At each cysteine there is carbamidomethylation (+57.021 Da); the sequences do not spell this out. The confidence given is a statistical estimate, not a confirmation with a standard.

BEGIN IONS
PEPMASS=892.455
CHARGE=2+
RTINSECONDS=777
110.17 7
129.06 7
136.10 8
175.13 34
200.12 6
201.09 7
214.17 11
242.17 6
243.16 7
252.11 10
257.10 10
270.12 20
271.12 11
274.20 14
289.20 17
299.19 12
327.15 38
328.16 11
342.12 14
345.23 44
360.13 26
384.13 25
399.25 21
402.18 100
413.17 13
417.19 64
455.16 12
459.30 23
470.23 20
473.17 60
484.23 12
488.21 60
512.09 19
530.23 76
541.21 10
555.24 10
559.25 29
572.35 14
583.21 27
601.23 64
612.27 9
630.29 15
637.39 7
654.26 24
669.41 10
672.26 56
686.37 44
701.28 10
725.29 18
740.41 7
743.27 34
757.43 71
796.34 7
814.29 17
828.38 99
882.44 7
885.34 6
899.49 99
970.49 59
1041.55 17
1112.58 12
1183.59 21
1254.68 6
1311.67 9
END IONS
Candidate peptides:
#1 QAVPCWLDGRQAGLGR	0.99
PTMs: only the fixed ones; Formula: C76H122N26O22S; Theoretical neutral mass: 1782.8948 Da; Explained intensity: 42%; Bond coverage: 10 of 15; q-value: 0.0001; Neutral mass: 1782.895 Da
Peak identities:
402.18,y4
828.38,y15²⁺
757.43,y7
601.23,y6
473.17,y5
970.49,b8
345.23,y3
327.15,y3-H2O
175.13,y1
743.27,y13²⁺
1183.59,b10
725.29,b6-NH3
299.19,b3
214.17,y2-H2O
1311.67,b11
740.41,y7-NH3
200.12,b2

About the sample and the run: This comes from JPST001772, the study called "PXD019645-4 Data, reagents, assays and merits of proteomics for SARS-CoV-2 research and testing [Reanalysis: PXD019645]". Enzyme: trypsin. The mass spectrometer used for acquisition was Orbitrap Fusion Lumos. Fragments were measured at unit resolution, so match them within 0.5 m/z.